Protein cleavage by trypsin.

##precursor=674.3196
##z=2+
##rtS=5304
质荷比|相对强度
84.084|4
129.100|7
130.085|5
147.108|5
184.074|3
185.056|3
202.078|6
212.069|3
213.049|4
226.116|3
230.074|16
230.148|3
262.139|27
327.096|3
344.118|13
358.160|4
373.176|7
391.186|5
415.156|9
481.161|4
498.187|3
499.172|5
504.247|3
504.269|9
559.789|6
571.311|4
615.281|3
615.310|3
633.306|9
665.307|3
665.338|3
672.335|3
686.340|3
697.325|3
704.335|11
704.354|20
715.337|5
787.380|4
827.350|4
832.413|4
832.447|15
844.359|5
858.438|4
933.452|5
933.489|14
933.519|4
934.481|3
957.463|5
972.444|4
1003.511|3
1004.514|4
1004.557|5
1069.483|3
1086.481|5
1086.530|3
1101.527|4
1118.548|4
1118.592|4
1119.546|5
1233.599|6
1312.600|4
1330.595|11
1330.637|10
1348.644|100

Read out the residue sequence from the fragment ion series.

The neutral mass is 1346.625 Da for the 2+ precursor at m/z 674.3196.

y ladder, starting at 19.018 for water plus a proton, read from the C-terminus:
y2 262.139: +243.121 = perhaps D + K, or R + S (order unknown)
y3 391.186: +129.047 = E
y4 504.269: +113.083 = L/I
y5 633.306: +129.037 = E
y6 704.354: +71.048 = A
y7 832.447: +128.093 = K
y8 933.489: +101.042 = T
y9 1004.514: +71.025 = A
y10 1118.548: +114.034 = N
Intact peptide (MH+) less the final y ion: 229.08 = perhaps D + N (order unknown)

Reading from the N-terminal end, the b series starts at a proton (1.007):
b2 230.074: +229.067 = perhaps D + N (order unknown)
b3 344.118: +114.044 = N
b4 415.156: +71.038 = A
b(n) 715.337: +300.181 = a stretch of undetermined residues
b(n) 957.463: +242.126 = perhaps E + L/I, or K + N (order unknown)
Interval from the last b ion to the full peptide (MH+ less H2O): 372.16 = a gap consistent with W + W

The steps fix [229.067]NATKAELE[243.121], where a mass stands for residues that they leave open. Leu and Ile weigh the same, so both are written L.

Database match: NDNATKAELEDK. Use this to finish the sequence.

ND weighs 229.070, for the gap of 229.067.
DK weighs 243.122, for the gap of 243.121.
The peptide's calculated mass is 1346.631 Da.

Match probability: 0.99
Identified fragments:
130.085  y1-NH3
202.078  a2
212.069  b2-H2O
213.049  b2-NH3
230.074  b2
230.148  int. TK
262.139  y2
327.096  b3-NH3
344.118  b3
358.160  int. LED
373.176  y3-H2O
391.186  y3
415.156  b4
498.187  b5-H2O
499.172  b5-NH3
504.269  y4
559.789  y10++
615.310  y5-H2O
633.306  y5
665.307  precursor-H2O++
686.340  y6-H2O
697.325  b7-H2O
704.354  y6
715.337  b7
827.350  b8-NH3
832.447  y7
933.489  y8
957.463  b9
1004.514  y9
1069.483  b10-NH3
1101.527  y10-NH3
1118.548  y10
1119.546  y10 iso1
1233.599  y11